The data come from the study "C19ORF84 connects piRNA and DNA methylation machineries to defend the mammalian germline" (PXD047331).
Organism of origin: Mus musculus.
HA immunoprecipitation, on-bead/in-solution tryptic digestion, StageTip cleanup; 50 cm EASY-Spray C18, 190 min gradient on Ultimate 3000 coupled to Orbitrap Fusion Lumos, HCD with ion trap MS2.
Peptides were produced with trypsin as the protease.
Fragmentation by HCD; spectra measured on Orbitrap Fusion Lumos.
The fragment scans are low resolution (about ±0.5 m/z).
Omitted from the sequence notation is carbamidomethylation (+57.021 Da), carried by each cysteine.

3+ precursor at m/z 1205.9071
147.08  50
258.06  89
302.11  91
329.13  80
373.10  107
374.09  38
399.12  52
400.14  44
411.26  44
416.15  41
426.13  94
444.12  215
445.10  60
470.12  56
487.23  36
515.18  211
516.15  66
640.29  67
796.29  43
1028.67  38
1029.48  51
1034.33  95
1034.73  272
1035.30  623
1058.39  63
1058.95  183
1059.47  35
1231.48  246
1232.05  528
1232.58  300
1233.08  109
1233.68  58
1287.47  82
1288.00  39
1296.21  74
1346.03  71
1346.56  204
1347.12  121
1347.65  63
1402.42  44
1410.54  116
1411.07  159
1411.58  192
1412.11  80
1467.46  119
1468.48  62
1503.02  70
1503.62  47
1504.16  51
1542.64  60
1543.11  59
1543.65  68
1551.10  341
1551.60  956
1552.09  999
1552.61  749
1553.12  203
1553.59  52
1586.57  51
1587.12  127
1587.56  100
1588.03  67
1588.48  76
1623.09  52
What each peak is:
147.08	y1 +K
1232.05	y21 2+
1346.56	y23 2+ +TQ
1411.07	y24 2+ +E
1467.46	y25 2+ +L
1551.10	y27 2+ +PA
1034.73	y27 3+
1587.12	y28 2+ +A
302.11	b3 +ADD
373.10	b4 +A
444.12	b5 +A
515.18	b6 +A
258.06	b6 2+
796.29	b9 +PAL
426.13	b5-H2O
416.15	a5
487.23	a6
445.10	b5 isotope
516.15	b6 isotope
Putative peptide: ADDAAAPALETQPQGDEEDIASRYPTLWTEQVK
Conf.: fairly confident, 90%
Could also be: none close
Mods: none | Formula: C156H239N41O58 | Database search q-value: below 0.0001 | Protein's organism: Mus musculus | Residues the ladder does not order: A1-D3, P7-A8, T11-Q12, P13-V32